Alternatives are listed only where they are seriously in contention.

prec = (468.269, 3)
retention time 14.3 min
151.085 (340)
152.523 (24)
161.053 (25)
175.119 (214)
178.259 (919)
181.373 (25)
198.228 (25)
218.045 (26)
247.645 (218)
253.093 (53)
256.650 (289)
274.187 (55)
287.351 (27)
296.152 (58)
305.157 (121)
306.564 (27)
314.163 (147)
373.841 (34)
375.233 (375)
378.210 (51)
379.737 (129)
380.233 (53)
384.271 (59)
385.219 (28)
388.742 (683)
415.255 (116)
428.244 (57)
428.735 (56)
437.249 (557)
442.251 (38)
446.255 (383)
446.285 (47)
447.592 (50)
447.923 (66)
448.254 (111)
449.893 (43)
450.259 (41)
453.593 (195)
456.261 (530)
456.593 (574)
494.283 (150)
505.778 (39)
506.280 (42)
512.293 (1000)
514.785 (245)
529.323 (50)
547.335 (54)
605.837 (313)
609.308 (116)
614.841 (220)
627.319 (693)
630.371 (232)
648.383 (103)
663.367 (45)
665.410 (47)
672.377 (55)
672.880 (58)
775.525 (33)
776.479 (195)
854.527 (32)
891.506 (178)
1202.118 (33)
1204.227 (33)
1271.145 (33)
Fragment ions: 512.293 y4, 627.319 y5, 388.742 b6^2, 437.249 b7-H2O^2, 446.255 b7^2, 375.233 y3, 605.837 b10-H2O^2, 256.650 y4^2, 514.785 b8^2, 630.371 b5-H2O, 614.841 b10^2, 247.645 y4-H2O^2, 175.119 y1, 776.479 b6, 891.506 b7, 494.283 y4-H2O, 314.163 y5^2, 379.737 b6-H2O^2, 305.157 y5-H2O^2, 609.308 y5-H2O, 648.383 b5, 384.271 b3, 428.735 y7^2, 274.187 y2, 547.335 b4, 253.093 internal DH, 378.210 y6^2, 529.323 b4-H2O, 506.280 b8-H2O^2 M+1, 505.778 b8-H2O^2
Top hit: RVKYTKDHTVR
Estimated confidence: 99%
Elemental formula: C61H103N21O17
Calculated mass: 1401.7841 Da
Explained intensity: 65%
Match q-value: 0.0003
Protein: Transcription intermediary factor 1-beta (TRIM28, Q13263)
Residues: 183-193
Species: Homo sapiens
Observed mass: 1401.785 Da
Stretches of unproven order: R1-K3

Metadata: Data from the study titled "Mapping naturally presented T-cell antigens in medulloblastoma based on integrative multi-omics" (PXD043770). The material is from Homo sapiens. Immunopeptidomics atlas of medulloblastoma: HLA class I and class II peptides were immunoprecipitated from tumors of patients and sequenced by LC-MS/MS to find tumor-associated antigens, compared against a benign immunopeptidome database and integrated with transcriptomic and epigenetic data. Each tumor gives HLA class I and, for some, class II eluates, often with repeated injections. Sample details: material: brain tumor tissue; clinical group: medulloblastoma; extract: HLA class I immunoprecipitation (W6/32). No protease was used to prepare these peptides. These are CID spectra acquired on Orbitrap Fusion Lumos.